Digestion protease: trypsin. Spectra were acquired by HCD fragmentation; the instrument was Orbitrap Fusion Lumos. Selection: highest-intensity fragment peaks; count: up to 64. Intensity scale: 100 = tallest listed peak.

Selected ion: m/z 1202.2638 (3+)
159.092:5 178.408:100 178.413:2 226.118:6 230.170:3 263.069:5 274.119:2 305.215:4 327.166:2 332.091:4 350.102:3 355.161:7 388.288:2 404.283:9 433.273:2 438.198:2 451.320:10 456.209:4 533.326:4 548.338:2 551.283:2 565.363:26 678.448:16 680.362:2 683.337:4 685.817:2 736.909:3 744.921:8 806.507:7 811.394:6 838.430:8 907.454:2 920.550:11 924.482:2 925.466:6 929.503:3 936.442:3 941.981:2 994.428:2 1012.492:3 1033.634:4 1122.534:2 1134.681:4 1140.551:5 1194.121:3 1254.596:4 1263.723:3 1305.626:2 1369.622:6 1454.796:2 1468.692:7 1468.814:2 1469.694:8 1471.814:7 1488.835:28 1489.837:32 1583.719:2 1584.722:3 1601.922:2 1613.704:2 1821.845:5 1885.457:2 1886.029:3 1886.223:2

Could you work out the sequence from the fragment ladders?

The neutral mass calculated from the precursor m/z 1202.2638 and charge 3+ is 3603.770 Da.

Starting from water plus a proton (19.018), the y series reads from the C-terminus:
y1 451.320: +432.302 = K(+304.21)
y2 565.363: +114.043 = N
y3 678.448: +113.085 = L/I
y4 806.507: +128.059 = Q
y5 920.550: +114.043 = N
y6 1033.634: +113.084 = L/I
y7 1134.681: +101.047 = T
y8 1263.723: +129.042 = E
y10 1488.835: +225.112 = a gap that may be P + Q (this step gives no order)
y11 1601.922: +113.087 = L/I
What is left from the last y ion to MH+: 2002.85 = a gap, left open

b series, N-terminal residue first, counted from a proton (1.007):
b1 404.283: +403.276 = V with the terminal +304.21
b2 533.326: +129.043 = E
b3 680.362: +147.036 = M(+15.99)
b5 838.430: +158.068 = a gap that may be A + S, or G + T (this step gives no order)
b6 925.466: +87.036 = S
b7 1012.492: +87.026 = S
b8 1140.551: +128.059 = Q
b9 1254.596: +114.045 = N
b10 1369.622: +115.026 = D
b11 1468.692: +99.070 = V
b12 1583.719: +115.027 = D

The complement of y 1601.922 lies 420.14 from b 1583.719: a gap, left open

What the steps support is (+304.21)-VEM(+15.99)<158.068>SSQNDVD<420.14>L<225.112>ETLNQLNK(+304.21); they leave the rest open. I and L are not distinguished.

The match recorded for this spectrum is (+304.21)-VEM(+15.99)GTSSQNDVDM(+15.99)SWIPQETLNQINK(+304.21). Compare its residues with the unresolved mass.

158.068 = GT (calculated 158.069)
420.14 = M(+15.99)SW (calculated 420.147)
225.112 = PQ (calculated 225.111)
Whole peptide: calculated 3603.768 Da, measured 3603.770.

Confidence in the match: firm
Fragment ions:
* 451.32 = y1
* 565.36 = y2
* 678.45 = y3
* 806.51 = y4
* 920.55 = y5
* 1033.63 = y6
* 1134.68 = y7
* 1263.72 = y8
* 1488.84 = y10
* 744.92 = y10^2+
* 1601.92 = y11
* 404.28 = b1
* 533.33 = b2
* 680.36 = b3
* 838.43 = b5
* 925.47 = b6
* 1012.49 = b7
* 1140.55 = b8
* 1254.60 = b9
* 1369.62 = b10
* 1468.69 = b11
* 1583.72 = b12
* 548.34 = y2-NH3
* 1471.81 = y10-NH3
* 929.50 = y13-NH3^2+
* 907.45 = b6-H2O
* 1122.53 = b8-H2O
* 1305.63 = b10-CH4SO
* 226.12 = internal PQ
* 263.07 = internal DM(+15.99)
* 274.12 = internal SW
* 332.09 = internal DM(+15.99)S-H2O
* 350.10 = internal DM(+15.99)S
* 355.16 = internal PQE
* 456.21 = internal PQET
* 683.34 = internal PQETLN
* 159.09 = immonium W
* 305.22 = tag ion
* 1469.69 = b11 13C
* 1489.84 = y10 13C
* 1584.72 = b12 13C